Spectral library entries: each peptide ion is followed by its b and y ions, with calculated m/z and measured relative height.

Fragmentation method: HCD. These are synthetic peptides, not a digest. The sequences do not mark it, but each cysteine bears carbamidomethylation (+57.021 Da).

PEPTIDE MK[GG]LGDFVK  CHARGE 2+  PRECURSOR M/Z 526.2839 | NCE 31
147.11	26	y1
246.18	10	y2
374.19	18	b2
393.25	15	y3
460.76	15	y7²⁺
487.27	10	b3
508.28	4	y4
565.30	36	y5
659.32	7	b5
678.38	100	y6
806.39	13	b6
905.45	7	b7
920.52	21	y7

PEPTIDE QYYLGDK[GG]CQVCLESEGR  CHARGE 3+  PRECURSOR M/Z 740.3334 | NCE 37
175.12	49	y1
232.14	37	y2
292.13	24	b2
361.18	15	y3
448.22	56	y4
455.19	19	b3
577.26	49	y5
690.34	53	y6
740.34	8	y11²⁺
850.37	100	y7
949.44	50	y8
1077.50	30	y9
1237.53	37	y10

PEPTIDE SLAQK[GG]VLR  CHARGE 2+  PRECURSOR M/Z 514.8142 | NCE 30
175.12	19	y1
201.12	42	b2
272.16	9	b3
288.20	14	y2
379.24	7	y5²⁺
387.27	18	y3
400.22	2	b4
414.76	45	y6²⁺
471.30	6	y7²⁺
629.41	38	y4
642.36	3	b5
741.43	3	b6
757.47	36	y5
828.51	100	y6
854.51	3	b7

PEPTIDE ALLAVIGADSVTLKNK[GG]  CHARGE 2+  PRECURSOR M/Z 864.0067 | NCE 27
185.13	12	b2
261.16	10	y1
298.21	25	b3
369.25	46	b4
375.20	10	y2
468.32	58	b5
503.29	20	y3
581.40	17	b6
616.38	7	y4
709.46	6	b8
717.43	21	y5
771.95	10	y14²⁺
816.49	6	y6
903.53	10	y7
911.52	6	b10
1018.55	21	y8
1089.59	23	y9
1146.61	100	y10
1259.70	69	y11
1358.76	13	y12
1429.80	11	y13

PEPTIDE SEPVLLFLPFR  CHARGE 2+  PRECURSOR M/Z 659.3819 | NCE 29
175.12	6	y1
217.08	20	b2
314.13	11	b3
413.20	11	b4
419.24	33	y3
526.29	8	b5
532.32	32	y4
551.34	54	y9²⁺
639.37	4	b6
679.39	86	y5
786.44	1	b7
792.48	80	y6
905.56	100	y7
1004.63	17	y8
1101.68	43	y9

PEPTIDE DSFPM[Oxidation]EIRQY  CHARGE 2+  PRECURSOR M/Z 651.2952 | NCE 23
203.07	2	b2
310.14	2	y2
350.13	3	b3
466.24	10	y3
476.73	100	y7²⁺
550.27	24	y8²⁺
560.76	3	b9²⁺
579.32	3	y4
708.37	4	y5
723.27	1	b6
836.35	3	b7
855.40	3	y6
952.46	42	y7
992.45	4	b8
1099.52	2	y8

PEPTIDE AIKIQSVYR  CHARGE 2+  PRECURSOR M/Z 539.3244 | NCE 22
426.31	20	b4
447.26	100	y7²⁺
524.28	10	y4
652.34	40	y5
765.43	50	y6
893.52	20	y7

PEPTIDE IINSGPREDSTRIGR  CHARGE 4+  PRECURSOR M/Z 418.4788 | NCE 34
175.12	4	y1
227.18	3	b2
232.14	3	y2
301.69	2	y5²⁺
345.21	56	y6²⁺
396.21	2	y10³⁺
402.72	9	y7²⁺
415.22	4	y11³⁺
444.23	10	y12³⁺
467.24	4	y8²⁺
482.25	100	y13³⁺
519.94	94	y14³⁺
665.84	3	y12²⁺
722.87	3	y13²⁺
738.43	3	b7

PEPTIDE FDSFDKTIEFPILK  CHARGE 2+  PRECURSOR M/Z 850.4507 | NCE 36
147.11	64	y1
260.20	100	y2
263.10	78	b2
350.13	62	b3
373.28	11	y3
470.33	99	y4
497.20	3	b4
542.25	5	b9²⁺
544.84	3	y9²⁺
602.35	2	y10²⁺
612.23	17	b5
617.40	34	y5
719.40	4	y12²⁺
740.33	15	b6
746.44	17	y6
776.92	2	y13²⁺
777.40	1	b13²⁺
841.37	28	b7
859.53	16	y7
954.46	10	b8
960.58	29	y8
1083.50	37	b9
1088.67	10	y9
1203.70	11	y10
1230.57	27	b10
1327.62	1	b11

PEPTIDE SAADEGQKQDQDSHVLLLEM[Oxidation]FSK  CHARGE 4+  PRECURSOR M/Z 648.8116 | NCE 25
147.11	3	y1
159.08	23	b2
230.11	4	b3
345.14	3	b4
532.90	2	b15³⁺
645.33	3	y16³⁺
657.29	4	y5
660.36	4	y11²⁺
688.01	2	y17³⁺
707.02	9	y18³⁺
717.87	2	y12²⁺
750.04	8	y19³⁺
770.38	4	y6
781.90	3	y13²⁺
788.38	25	y20³⁺
812.06	100	y21³⁺
835.74	7	y22³⁺
839.41	1	y14²⁺
855.39	3	b16²⁺
883.46	2	y7
903.44	2	y15²⁺
911.93	1	b17²⁺
996.54	4	y8
1031.52	1	y17²⁺